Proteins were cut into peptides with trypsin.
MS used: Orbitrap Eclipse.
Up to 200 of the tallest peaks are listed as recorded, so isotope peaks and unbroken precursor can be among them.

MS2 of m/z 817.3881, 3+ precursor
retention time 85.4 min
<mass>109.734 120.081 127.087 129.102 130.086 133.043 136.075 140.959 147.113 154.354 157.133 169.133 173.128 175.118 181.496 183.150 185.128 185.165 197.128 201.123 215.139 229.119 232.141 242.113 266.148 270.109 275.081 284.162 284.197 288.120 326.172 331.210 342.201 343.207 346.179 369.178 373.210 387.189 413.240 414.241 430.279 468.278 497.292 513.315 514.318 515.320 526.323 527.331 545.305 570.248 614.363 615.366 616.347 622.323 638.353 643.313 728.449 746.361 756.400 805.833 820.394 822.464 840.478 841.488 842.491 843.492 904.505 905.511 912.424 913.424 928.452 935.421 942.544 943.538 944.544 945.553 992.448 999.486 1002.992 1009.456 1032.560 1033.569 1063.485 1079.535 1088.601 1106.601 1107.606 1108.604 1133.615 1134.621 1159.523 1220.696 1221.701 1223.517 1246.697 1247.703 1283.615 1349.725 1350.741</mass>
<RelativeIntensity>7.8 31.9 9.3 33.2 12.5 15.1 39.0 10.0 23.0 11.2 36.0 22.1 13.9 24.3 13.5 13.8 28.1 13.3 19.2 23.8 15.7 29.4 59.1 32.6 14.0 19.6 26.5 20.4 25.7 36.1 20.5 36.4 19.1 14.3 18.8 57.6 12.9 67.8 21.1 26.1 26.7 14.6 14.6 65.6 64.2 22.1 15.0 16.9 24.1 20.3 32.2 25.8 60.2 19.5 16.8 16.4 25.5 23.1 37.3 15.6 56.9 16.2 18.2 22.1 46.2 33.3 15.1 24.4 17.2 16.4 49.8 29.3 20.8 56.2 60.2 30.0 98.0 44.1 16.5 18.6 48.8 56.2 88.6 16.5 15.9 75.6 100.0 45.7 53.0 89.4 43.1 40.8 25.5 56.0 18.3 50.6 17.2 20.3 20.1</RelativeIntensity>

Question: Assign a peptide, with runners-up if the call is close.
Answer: TSPVSIAAIC[Carbamidomethyl]NLC[Carbamidomethyl]AGDGM[Oxidation]ADVVGR 99%

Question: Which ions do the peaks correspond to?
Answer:
m/z 133.043: imm. C(cam)
m/z 175.118: y1
m/z 232.141: y2
m/z 266.148: int SPV-H2O
m/z 284.162: int SPV
m/z 331.210: y3
m/z 430.279: y4
m/z 545.305: y5
m/z 616.347: y6
m/z 638.353: b7-H2O
m/z 746.361: y7-NH3
m/z 756.400: y8-CH4SO
m/z 805.833: y15 2+
m/z 820.394: y8
m/z 822.464: b9-H2O
m/z 840.478: b9
m/z 928.452: y10-CH4SO
m/z 935.421: y9
m/z 992.448: y10
m/z 999.486: y11-CH4SO
m/z 1063.485: y11
m/z 1159.523: y12-CH4SO
m/z 1223.517: y12
Probable co-eluting peptide: ALVELYTNLTPIQR/2 at m/z 815.96, with b2 185.128, b3 284.197, b4 413.240, y4 513.315, b5 526.323, y5 614.363, y7 841.488, y8 942.544